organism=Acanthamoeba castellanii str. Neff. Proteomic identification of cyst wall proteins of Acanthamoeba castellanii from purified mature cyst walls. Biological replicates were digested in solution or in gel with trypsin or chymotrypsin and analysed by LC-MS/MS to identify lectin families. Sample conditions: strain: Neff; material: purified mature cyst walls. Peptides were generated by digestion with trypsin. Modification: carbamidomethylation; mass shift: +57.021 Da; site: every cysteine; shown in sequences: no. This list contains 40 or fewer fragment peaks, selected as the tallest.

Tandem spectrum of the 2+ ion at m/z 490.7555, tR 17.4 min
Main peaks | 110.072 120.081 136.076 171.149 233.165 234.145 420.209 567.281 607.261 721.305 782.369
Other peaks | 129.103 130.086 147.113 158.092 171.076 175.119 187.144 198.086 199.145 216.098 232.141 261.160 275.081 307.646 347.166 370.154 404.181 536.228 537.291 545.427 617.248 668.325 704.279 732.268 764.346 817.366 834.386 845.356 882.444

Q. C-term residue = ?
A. Lysine (K).

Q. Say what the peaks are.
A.
120.081,imm F
129.103,y1-H2O
130.086,y1-NH3
147.113,y1
171.149,a2
198.086,NT-H2O internal
199.145,b2
216.098,NT internal
234.145,y2
420.209,y4
567.281,y5
668.325,y6
782.369,y7
817.366,b8-NH3

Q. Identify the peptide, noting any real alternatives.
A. VVNTFGESK [99%]